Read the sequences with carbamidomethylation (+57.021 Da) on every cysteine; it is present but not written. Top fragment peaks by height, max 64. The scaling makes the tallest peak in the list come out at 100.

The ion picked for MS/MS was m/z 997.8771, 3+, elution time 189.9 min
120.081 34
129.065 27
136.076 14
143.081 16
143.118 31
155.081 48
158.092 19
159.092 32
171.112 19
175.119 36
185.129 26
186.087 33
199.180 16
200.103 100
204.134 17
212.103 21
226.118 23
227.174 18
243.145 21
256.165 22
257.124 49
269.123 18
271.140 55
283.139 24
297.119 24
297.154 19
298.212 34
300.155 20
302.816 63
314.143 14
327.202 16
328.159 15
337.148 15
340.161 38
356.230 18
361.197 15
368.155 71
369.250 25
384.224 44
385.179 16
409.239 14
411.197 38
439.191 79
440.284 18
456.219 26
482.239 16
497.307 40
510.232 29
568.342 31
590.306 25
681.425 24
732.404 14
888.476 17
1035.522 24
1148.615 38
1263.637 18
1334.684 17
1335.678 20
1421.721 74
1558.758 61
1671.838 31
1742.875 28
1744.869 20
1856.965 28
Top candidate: AGAANAALLAAQILALHSADIFNALTQWR
Assignment confidence: firm, 99%
PTMs: none | Formula: C135H215N39O38 | Share of listed intensity explained: 66% | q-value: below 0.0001 | Source protein: N5-carboxyaminoimidazole ribonucleotide mutase (purE, B4F1M9) | Position in protein: 128-156 | Observed mass: 2990.609 Da | Residues the ladder does not order: A1-G2, A7-L14, N23-L25, T26-Q27
Ion assignments: y1 175.119 | y2 361.197 | y4 590.306 | y7 888.476 | y8 1035.522 | y9 1148.615 | y10 1263.637 | y11 1334.684 | y12 1421.721 | y13 1558.758 | y14 1671.838 | y15 1742.875 | b2 129.065 | b3 200.103 | b4 271.140 | b5 385.179 | b6 456.219 | y1-NH3 158.092 | b5-NH3 368.155 | b6-NH3 439.191 | b7-NH3 510.232 | a4 243.145 | internal AA 143.081 | internal AL 185.129 | internal AN 186.087 | internal LL-CO 199.180 | internal LL 227.174 | internal AAL 256.165 | internal AAN 257.124 | internal ALL 298.212 | internal ADI 300.155 | internal GAAN 314.143 | internal AANA 328.159 | internal AALL 369.250 | internal LAAQ 384.224 | imm. F 120.081 | imm. W 159.092 | y11 13C 1335.678

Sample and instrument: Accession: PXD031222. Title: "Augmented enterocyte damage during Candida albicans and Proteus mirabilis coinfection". Organisms in this study: Candida albicans and Proteus mirabilis HI4320. Recorded for this sample: strain: HI4320; medium: KBM cell culture medium; treatment: none (unconditioned medium); time: 5 h. Proteins were cut into peptides with trypsin. The peptides were measured on Q Exactive HF.